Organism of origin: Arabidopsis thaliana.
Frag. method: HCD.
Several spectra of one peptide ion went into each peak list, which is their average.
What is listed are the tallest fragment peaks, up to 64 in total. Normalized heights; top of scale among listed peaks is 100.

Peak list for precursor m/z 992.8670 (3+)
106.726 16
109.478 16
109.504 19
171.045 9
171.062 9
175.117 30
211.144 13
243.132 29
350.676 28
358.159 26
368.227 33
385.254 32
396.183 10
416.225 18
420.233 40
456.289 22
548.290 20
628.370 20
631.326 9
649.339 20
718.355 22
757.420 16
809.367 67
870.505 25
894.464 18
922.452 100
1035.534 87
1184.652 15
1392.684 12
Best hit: [iTRAQ8plex]-DQTC[Carbamidomethyl]LIIEDLVTSGASVLETAAPLR [confident, 99%]
Mods: an iTRAQ 8-plex tag on the N-terminus and carbamidomethylation on C4 | Theoretical neutral mass: 2975.5792 Da | Intensity explained: 81% | Bond coverage: 14 of 24 | From protein: Uridine 5'-monophosphate synthase (PYRE-F, Q42586) | Order not shown by the fragments: I7-D9, L10-S13, G14-V17, T20-A21, P23-L24
Annotation: {"175.117": "y1", "385.254": "y3", "456.289": "y4", "628.370": "y6", "757.420": "y7", "870.505": "y8", "1184.652": "y12", "420.233": "b1", "548.290": "b2", "649.339": "b3", "809.367": "b4", "922.452": "b5", "1035.534": "b6", "1392.684": "b9", "368.227": "y3-NH3", "631.326": "b3-H2O", "894.464": "a5", "211.144": "int(PL)", "243.132": "int(IE)", "358.159": "int(IED)"}